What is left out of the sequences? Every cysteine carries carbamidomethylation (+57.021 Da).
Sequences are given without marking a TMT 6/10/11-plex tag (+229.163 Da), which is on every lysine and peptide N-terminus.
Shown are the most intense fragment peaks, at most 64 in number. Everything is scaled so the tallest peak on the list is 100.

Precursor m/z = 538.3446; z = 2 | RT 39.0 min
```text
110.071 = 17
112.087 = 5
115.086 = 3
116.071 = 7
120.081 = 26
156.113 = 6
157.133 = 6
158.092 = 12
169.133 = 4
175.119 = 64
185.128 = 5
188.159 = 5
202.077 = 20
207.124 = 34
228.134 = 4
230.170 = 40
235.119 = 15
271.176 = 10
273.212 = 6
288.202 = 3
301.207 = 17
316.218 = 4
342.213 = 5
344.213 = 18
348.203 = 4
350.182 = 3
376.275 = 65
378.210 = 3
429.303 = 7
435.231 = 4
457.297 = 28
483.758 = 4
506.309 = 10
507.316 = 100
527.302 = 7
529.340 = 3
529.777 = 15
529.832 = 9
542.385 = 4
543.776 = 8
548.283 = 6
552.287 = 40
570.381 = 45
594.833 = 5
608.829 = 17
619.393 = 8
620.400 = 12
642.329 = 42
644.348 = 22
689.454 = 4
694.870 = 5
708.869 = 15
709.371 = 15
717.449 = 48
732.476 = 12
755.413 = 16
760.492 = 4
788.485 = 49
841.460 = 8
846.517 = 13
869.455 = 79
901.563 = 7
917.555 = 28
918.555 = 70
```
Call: NLLFALR [0.50] or NLLFAIR [0.50]
The I/L forms fit the peaks equally well.
Measured neutral mass: 1074.675 Da
Peak assignments for the leading candidate:
mz,ion
175.119,y1
288.202,y2
506.309,y4
619.393,y5
732.476,y6
344.213,b1
457.297,b2
570.381,b3
717.449,b4
788.485,b5
901.563,b6
158.092,y1-NH3
271.176,y2-NH3
342.213,y3-NH3
316.218,a1
429.303,a2
542.385,a3
689.454,a4
760.492,a5
529.340,prec-H2O++
529.832,prec-NH3++
112.087,Imm-R-NH3
120.081,Imm-F
230.170,cleaved tag

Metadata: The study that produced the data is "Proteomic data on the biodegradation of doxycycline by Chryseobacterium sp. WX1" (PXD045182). The sample originates from Chryseobacterium sp. P567. Sample conditions: strain: WX1; material: cells; time: 24 h; medium: doxycycline degradation medium. Protease used: trypsin. Fragmentation: HCD; instrument: Orbitrap Exploris 480.